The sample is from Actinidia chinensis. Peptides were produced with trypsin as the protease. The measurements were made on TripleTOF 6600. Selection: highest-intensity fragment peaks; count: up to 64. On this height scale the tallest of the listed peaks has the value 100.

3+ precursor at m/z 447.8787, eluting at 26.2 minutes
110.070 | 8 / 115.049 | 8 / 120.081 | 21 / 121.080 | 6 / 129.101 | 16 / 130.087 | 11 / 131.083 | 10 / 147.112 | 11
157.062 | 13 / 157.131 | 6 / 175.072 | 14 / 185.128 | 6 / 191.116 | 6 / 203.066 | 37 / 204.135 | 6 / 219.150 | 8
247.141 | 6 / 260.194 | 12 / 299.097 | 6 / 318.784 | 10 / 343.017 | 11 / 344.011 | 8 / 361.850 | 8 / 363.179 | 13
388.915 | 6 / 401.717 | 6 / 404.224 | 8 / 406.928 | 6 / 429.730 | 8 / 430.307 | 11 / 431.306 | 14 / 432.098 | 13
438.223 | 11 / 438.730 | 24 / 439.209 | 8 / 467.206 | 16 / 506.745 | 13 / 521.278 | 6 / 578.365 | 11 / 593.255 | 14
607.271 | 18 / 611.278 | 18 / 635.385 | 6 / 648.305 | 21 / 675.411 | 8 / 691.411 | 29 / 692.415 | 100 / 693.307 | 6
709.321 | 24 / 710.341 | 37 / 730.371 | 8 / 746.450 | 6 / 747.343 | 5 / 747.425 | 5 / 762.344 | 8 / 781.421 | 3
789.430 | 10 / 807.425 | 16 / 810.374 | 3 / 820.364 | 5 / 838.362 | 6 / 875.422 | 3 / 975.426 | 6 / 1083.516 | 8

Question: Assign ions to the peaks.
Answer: 110.070 -> immonium H | 120.081 -> immonium F | 129.101 -> y1-H2O | 130.087 -> y1-NH3 | 147.112 -> y1 | 204.135 -> y2 | 438.223 -> y7(2+) | 439.209 -> a4 | 467.206 -> b4 | 506.745 -> y8(2+) | 709.321 -> b6 | 762.344 -> y6 | 810.374 -> a7 | 820.364 -> b7-H2O | 838.362 -> b7 | 875.422 -> y7 | 975.426 -> b8 | 1083.516 -> y9

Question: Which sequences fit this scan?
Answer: (pyro)-QFAHLEEHYGK
Probability: 99%

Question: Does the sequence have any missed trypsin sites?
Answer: No.

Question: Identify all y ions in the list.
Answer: y1, y2, y6, y7, y8 and y9.

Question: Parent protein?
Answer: mitogen-activated protein kinase (CEY00_Acc21816, A0A2R6P341), residues 591 to 601 (other genes whose proteins hold it: 1).

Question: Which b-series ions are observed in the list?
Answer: b4, b6, b7 and b8.